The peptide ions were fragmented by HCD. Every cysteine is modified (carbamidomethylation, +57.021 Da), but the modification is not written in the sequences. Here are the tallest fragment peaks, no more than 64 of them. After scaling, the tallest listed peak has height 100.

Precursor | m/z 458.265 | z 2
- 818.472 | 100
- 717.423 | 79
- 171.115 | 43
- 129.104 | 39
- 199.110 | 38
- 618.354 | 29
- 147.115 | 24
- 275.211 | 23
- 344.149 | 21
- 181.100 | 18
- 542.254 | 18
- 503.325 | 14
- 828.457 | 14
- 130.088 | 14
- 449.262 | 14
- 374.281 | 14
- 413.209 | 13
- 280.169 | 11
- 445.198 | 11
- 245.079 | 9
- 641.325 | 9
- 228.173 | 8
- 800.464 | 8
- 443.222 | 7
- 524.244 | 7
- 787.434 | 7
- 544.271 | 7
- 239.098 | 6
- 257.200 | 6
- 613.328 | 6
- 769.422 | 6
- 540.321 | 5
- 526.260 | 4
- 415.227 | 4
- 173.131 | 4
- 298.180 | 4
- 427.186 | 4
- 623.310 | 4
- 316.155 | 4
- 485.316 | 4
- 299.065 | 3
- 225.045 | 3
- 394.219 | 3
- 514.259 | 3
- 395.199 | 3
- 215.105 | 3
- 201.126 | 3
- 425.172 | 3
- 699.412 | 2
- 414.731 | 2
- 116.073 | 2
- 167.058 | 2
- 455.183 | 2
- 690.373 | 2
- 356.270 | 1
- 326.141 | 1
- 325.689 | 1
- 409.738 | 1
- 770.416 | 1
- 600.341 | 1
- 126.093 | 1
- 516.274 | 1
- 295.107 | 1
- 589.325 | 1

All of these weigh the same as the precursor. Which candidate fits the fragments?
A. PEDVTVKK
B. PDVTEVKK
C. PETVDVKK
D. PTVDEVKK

It is D, PTVDEVKK. Matched b and y ions by option: 8 for A, 10 for B, 8 for C and 14 for D.

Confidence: 99%
Ions assigned: y1-H2O (129.104); y1-NH3 (130.088); y1 (147.115); a2 (171.115); TV-CO internal (173.131); b2-H2O (181.100); b2 (199.110); TV internal (201.126); VD internal (215.105); VK internal (228.173); DE internal (245.079); y2-H2O (257.200); y2 (275.211); b3-H2O (280.169); b3 (298.180); TVD internal (316.155); VDE-H2O internal (326.141); VDE internal (344.149); y3-H2O (356.270); y3 (374.281); b4-H2O (395.199); y7^2 (409.738); b4 (413.209); VDEV internal (443.222); TVDE internal (445.198); p-H2O^2 (449.262); y4-H2O (485.316); y4 (503.325); a5 (514.259); b5-H2O (524.244); b5 (542.254); y5-H2O (600.341); a6 (613.328); y5 (618.354); b6-H2O (623.310); b6 (641.325); y6-H2O (699.412); y6 (717.423); b7 (769.422); y7-H2O (800.464); y7 (818.472)